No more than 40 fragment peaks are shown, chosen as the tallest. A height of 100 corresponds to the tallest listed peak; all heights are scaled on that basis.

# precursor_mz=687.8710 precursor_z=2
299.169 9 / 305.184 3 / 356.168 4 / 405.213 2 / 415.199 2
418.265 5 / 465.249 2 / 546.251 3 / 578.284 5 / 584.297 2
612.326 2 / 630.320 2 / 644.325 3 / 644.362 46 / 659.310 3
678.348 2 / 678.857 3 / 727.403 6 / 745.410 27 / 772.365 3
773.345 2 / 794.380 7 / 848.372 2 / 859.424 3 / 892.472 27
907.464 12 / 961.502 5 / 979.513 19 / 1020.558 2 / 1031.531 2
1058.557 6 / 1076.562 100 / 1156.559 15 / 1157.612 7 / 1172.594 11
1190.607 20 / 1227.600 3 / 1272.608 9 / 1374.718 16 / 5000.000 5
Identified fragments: y(3) +SAK (305.184), y(4) +I (418.265), y(6) +PE (644.362), y(7) +T (745.410), y(8) +F (892.472), y(9) +S (979.513), y(10) +P (1076.562), y(11) +N (1190.607), b(3) +LAN (299.169), b(6) +PSF (630.320), y(7)-H2O (727.403), y(9)-H2O (961.502), y(10)-H2O (1058.557), y(11)-H2O (1172.594), b(5)-H2O (465.249), b(6)-H2O (612.326), parent-H2O^2 (678.857), parent (1374.718)
Top hit: LANPSFTPEISAK [0.99]
Modified residues: none
Molecular formula: C62H99N15O20
Calculated monoisotopic mass: 1373.7191 Da
Matched intensity: 75%
Order not fixed by the main ion series: L1-A2, P8-E9, S11-K13

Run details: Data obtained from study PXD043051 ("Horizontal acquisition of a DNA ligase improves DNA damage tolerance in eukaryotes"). The biological material was derived from Adineta vaga. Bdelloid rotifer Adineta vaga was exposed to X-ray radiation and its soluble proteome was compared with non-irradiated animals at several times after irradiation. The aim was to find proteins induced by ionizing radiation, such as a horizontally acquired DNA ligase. Sample conditions: material: whole animal soluble protein extract. Cleavage enzyme: trypsin. These spectra were measured on timsTOF Pro.